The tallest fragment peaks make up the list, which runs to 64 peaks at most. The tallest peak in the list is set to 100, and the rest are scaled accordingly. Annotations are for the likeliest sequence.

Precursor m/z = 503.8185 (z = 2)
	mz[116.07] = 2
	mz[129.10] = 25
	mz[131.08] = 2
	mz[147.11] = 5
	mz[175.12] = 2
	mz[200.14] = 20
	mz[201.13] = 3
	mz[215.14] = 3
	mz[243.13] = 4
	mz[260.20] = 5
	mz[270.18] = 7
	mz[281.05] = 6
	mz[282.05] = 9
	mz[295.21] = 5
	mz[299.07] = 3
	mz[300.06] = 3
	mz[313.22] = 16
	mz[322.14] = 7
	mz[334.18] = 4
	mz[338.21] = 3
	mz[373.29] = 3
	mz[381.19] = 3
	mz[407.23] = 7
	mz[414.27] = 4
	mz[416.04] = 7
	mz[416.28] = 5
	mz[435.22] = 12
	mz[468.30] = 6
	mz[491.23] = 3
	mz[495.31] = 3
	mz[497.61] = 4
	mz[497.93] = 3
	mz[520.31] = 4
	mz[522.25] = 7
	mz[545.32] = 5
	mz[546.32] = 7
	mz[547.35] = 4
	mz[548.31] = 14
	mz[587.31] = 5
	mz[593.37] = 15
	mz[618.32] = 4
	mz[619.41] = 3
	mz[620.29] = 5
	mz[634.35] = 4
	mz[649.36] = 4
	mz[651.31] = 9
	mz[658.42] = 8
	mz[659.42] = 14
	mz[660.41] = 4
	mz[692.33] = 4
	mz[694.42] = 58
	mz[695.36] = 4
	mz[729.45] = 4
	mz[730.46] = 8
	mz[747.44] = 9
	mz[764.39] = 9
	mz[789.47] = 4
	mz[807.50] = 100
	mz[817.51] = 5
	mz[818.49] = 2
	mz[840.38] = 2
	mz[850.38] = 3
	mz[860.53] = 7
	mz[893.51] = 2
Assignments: 147.11 [y(1)]; 260.20 [y(2)]; 593.37 [y(5)]; 694.42 [y(6)]; 807.50 [y(7)]; 468.30 [y(8)^2]; 200.14 [b(2)]; 313.22 [b(3)]; 414.27 [b(4)]; 634.35 [b(6)]; 747.44 [b(7)]; 860.53 [b(8)]; 129.10 [y(1)-18]; 295.21 [b(3)-18]; 495.31 [parent-17^2]; 435.22 [int(ITGY)]
Likeliest peptide: AKITGYIIK
Match confidence: confident
Modified residues: none | Calculated monoisotopic mass: 1005.6223 Da | Share of listed intensity explained: 55% | Backbone bonds with an ion: 7 of 8 | Order taken from the database: G5-Y6

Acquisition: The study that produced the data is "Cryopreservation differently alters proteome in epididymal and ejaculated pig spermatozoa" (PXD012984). Sample organism: Sus scrofa domesticus. Sample details: material: spermatozoa. Digestion: trypsin. Tandem mass spectra were obtained on TripleTOF 5600.